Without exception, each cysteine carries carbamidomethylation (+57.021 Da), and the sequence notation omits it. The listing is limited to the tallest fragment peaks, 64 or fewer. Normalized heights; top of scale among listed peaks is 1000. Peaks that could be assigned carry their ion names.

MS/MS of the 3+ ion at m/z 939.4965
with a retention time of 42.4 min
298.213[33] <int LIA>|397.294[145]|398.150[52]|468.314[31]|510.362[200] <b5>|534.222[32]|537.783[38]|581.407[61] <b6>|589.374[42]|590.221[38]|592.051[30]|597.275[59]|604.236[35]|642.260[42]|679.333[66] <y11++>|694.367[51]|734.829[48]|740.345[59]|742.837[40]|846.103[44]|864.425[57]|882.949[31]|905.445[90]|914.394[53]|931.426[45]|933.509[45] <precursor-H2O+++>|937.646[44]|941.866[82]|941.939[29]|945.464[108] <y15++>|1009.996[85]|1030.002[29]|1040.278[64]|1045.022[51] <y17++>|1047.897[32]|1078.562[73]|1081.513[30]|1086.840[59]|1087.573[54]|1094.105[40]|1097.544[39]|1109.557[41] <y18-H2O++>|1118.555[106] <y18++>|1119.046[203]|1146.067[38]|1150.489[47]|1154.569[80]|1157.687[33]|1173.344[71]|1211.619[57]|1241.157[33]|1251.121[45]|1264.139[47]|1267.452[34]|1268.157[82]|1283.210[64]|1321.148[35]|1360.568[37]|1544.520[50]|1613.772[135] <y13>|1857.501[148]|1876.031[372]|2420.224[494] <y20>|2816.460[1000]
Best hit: ALVLIAFAQYLQQCPFEDHVKLVN
Assignment confidence: 80%
Next best: something unlisted - 20%
Measured neutral mass: 2815.468 Da

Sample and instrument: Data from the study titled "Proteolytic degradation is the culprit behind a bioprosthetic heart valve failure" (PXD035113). The sample originates from Homo sapiens. Protein digestion was performed with trypsin. Measured on maXis.